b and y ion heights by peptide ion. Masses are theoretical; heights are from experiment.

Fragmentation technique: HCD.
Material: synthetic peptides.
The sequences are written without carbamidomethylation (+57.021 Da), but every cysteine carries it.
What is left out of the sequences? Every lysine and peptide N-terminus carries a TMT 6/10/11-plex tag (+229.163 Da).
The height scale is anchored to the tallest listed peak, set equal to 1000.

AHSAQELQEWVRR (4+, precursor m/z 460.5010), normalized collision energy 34
219.637 : 1000 "b2(2+)"
622.331 : 950 "y9(2+)"
263.153 : 800 "b3(2+)"
438.266 : 790 "b2"
558.301 : 740 "y8(2+)"
493.780 : 640 "y7(2+)"
301.207 : 520 "b1"
657.849 : 450 "y10(2+)"
175.119 : 390 "y1"
427.222 : 290 "b6(2+)"
308.688 : 280 "y4(2+)"
701.365 : 270 "y11(2+)"
437.238 : 240 "y6(2+)"
362.701 : 230 "b5(2+)"
298.671 : 200 "b4(2+)"
596.335 : 180 "b4"
525.298 : 160 "b3"
373.209 : 90 "y5(2+)"
483.764 : 70 "b7(2+)"
616.368 : 70 "y4"
331.220 : 40 "y2"
430.288 : 40 "y3"
513.599 : 30 "y12(3+)"
547.793 : 30 "b8(2+)"
724.394 : 20 "b5"
745.410 : 20 "y5"
853.437 : 20 "b6"
555.628 : 10 "b12(3+)"
873.469 : 10 "y6"

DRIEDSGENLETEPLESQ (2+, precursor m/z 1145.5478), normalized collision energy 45
623.299 : 1000 "b9(2+)"
858.452 : 540 "b5"
147.076 : 480 "y1"
345.197 : 360 "b1"
234.108 : 320 "y2"
501.298 : 260 "b2"
1245.591 : 220 "b9"
744.362 : 180 "b11(2+)"
679.841 : 150 "b10(2+)"
743.425 : 150 "b4"
1131.548 : 140 "b8"
573.288 : 50 "y5"
1002.505 : 40 "b7"
363.151 : 30 "y3"
614.382 : 30 "b3"
945.484 : 30 "b6"
1345.612 : 30 "y12"
1487.718 : 30 "b11"
794.886 : 20 "b12(2+)"

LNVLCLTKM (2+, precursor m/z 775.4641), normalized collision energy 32
700.939 : 1000 "b8(2+)"
343.254 : 690 "b1"
556.366 : 620 "b3"
669.450 : 530 "b4"
457.297 : 520 "b2"
881.479 : 510 "y5"
994.563 : 480 "y6"
1207.674 : 340 "y8"
608.364 : 330 "y3"
507.316 : 280 "y2"
829.480 : 280 "b5"
721.448 : 260 "y4"
942.564 : 190 "b6"
1093.631 : 150 "y7"
1043.612 : 120 "b7"

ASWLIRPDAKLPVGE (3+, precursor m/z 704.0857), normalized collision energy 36
584.837 : 1000 "b8(2+)"
687.403 : 370 "b4"
942.582 : 310 "y7"
401.203 : 300 "y4"
478.798 : 290 "b6(2+)"
574.319 : 200 "b3"
905.525 : 160 "y14(2+)"
301.207 : 150 "b1"
1154.662 : 140 "y9"
388.239 : 110 "b2"
800.487 : 110 "b5"
862.009 : 100 "y13(2+)"
768.969 : 80 "y12(2+)"
514.287 : 60 "y5"
798.985 : 60 "b10(2+)"
577.835 : 50 "y9(2+)"
712.427 : 50 "y11(2+)"
871.545 : 50 "y6"
205.082 : 40 "y2"
304.150 : 40 "y3"
655.885 : 40 "y10(2+)"
1168.668 : 40 "b8"
148.060 : 30 "y1"
620.356 : 30 "b9(2+)"
855.527 : 30 "b11(2+)"
904.053 : 30 "b12(2+)"
956.588 : 30 "b6"
527.324 : 10 "b7(2+)"

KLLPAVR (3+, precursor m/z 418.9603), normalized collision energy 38
407.302 : 1000 "b3(2+)"
175.119 : 770 "y1"
350.760 : 510 "b2(2+)"
491.347 : 420 "b5(2+)"
442.277 : 340 "y4"
294.218 : 320 "b1(2+)"
455.828 : 120 "b4(2+)"
668.445 : 70 "y6"
555.361 : 60 "y5"
540.881 : 50 "b6(2+)"
345.224 : 40 "y3"
221.642 : 30 "y4(2+)"
274.187 : 30 "y2"
587.428 : 30 "b1"
700.512 : 20 "b2"
813.596 : 20 "b3"

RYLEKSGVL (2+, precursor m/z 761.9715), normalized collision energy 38
696.424 : 1000 "b8(2+)"
646.890 : 960 "b7(2+)"
386.271 : 590 "b1"
732.482 : 520 "y5"
791.461 : 500 "b4"
1137.672 : 460 "y8"
574.863 : 310 "b5(2+)"
618.379 : 220 "b6(2+)"
861.524 : 170 "y6"
974.608 : 150 "y7"
662.419 : 90 "b3"
549.335 : 70 "b2"
231.170 : 60 "y2"

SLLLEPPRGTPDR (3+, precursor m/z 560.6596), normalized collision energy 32
448.241 : 1000 "y8(2+)"
753.430 : 440 "b12(2+)"
785.497 : 430 "b5"
175.119 : 360 "y1"
543.370 : 160 "b3"
656.454 : 150 "b4"
430.286 : 60 "b2"
317.202 : 30 "b1"
545.268 : 30 "y5"
682.388 : 30 "y12(2+)"
568.355 : 20 "b8(2+)"
625.846 : 20 "y11(2+)"
647.390 : 20 "b10(2+)"
387.199 : 10 "y3"
569.304 : 10 "y10(2+)"

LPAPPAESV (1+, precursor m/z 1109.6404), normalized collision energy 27
599.304 : 1000 "y6"
767.393 : 470 "y8"
511.344 : 460 "b3"
343.254 : 240 "b1"
905.529 : 120 "b7"
776.487 : 50 "b6"
440.307 : 40 "b2"
608.397 : 40 "b4"
992.561 : 40 "b8"
502.251 : 30 "y5"
670.341 : 20 "y7"

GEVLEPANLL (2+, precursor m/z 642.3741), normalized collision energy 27
757.429 : 1000 "b5"
1039.562 : 290 "b8"
527.319 : 200 "y5"
925.519 : 170 "b7"
245.186 : 120 "y2"
515.303 : 50 "b3"
359.229 : 20 "y3"
132.102 : 10 "y1"
656.361 : 10 "y6"

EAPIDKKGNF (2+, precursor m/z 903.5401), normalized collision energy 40
359.213 : 1000 "b1"
430.250 : 540 "b2"
755.414 : 430 "b5"
1051.666 : 240 "y5"
526.337 : 220 "y5(2+)"
694.409 : 140 "y4"
527.303 : 120 "b3"
1376.830 : 120 "y8"
640.387 : 90 "b4"
688.919 : 90 "y8(2+)"
724.437 : 70 "y9(2+)"
1166.693 : 70 "y6"
1447.867 : 70 "y9"
821.001 : 50 "b9(2+)"
1112.672 : 50 "b6"
735.468 : 30 "b7(2+)"
556.839 : 20 "b6(2+)"
583.850 : 20 "y6(2+)"
763.979 : 20 "b8(2+)"
1279.777 : 20 "y7"

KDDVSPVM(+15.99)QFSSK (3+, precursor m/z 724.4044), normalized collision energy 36
409.245 : 1000 "b3(2+)"
550.340 : 700 "y3"
697.408 : 580 "y4"
502.295 : 470 "b5(2+)"
600.355 : 440 "b7(2+)"
817.482 : 310 "b3"
463.308 : 290 "y2"
825.467 : 240 "y5"
1003.582 : 240 "b5"
550.821 : 230 "b6(2+)"
376.276 : 200 "y1"
351.731 : 190 "b2(2+)"
458.779 : 160 "b4(2+)"
916.550 : 130 "b4"
673.873 : 110 "b8(2+)"
702.455 : 80 "b2"
1199.704 : 70 "b7"
737.902 : 60 "b9(2+)"
972.502 : 60 "y6"
587.428 : 40 "b1"
584.815 : 30 "y8(2+)"
294.218 : 20 "b1(2+)"
486.755 : 20 "y6(2+)"
1071.571 : 20 "y7"
1100.635 : 20 "b6"
1168.623 : 10 "y8"
1255.655 : 10 "y9"
1346.739 : 10 "b8"

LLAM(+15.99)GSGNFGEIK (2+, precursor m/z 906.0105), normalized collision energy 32
343.254 : 1000 "b1"
376.276 : 905 "y1"
456.338 : 905 "b2"
527.375 : 762 "b3"
489.360 : 524 "y2"
675.424 : 381 "y4"
1137.610 : 333 "y9"
674.411 : 190 "b4"
822.492 : 190 "y5"
993.557 : 190 "y7"
618.402 : 95 "y3"
818.464 : 95 "b6"
936.535 : 95 "y6"
1080.589 : 95 "y8"
1284.646 : 95 "y10"
1322.661 : 95 "b11"
1355.683 : 95 "y11"
1468.767 : 95 "y12"
731.432 : 48 "b5"
989.529 : 48 "b8"
1136.597 : 48 "b9"
1435.745 : 48 "b12"

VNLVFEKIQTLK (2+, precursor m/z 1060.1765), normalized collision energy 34
376.276 : 1000 "y1"
655.434 : 750 "b4"
556.366 : 560 "b3"
718.466 : 470 "y4"
590.407 : 460 "y3"
329.239 : 440 "b1"
896.061 : 430 "y11(2+)"
489.360 : 370 "y2"
816.000 : 360 "b10(2+)"
443.282 : 320 "b2"
872.542 : 320 "b11(2+)"
931.545 : 290 "b6"
802.502 : 280 "b5"
1464.919 : 280 "y8"
831.550 : 250 "y5"
1317.851 : 230 "y7"
1188.808 : 210 "y6"
594.908 : 200 "y6(2+)"
765.476 : 190 "b9(2+)"
732.963 : 180 "y8(2+)"
1529.946 : 150 "b9"
839.039 : 130 "y10(2+)"
1401.887 : 130 "b8"
644.905 : 120 "b7(2+)"
701.447 : 120 "b8(2+)"
1288.803 : 120 "b7"
1563.987 : 120 "y9"
659.429 : 90 "y7(2+)"
782.497 : 90 "y9(2+)"

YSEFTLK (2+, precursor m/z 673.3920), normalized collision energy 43
376.276 : 1000 "y1"
609.308 : 630 "b3"
393.234 : 620 "b1"
489.360 : 390 "y2"
480.266 : 370 "b2"
756.377 : 330 "b4"
590.407 : 280 "y3"
857.424 : 260 "b5"
737.476 : 170 "y4"
953.551 : 170 "y6"
970.508 : 70 "b6"
866.518 : 60 "y5"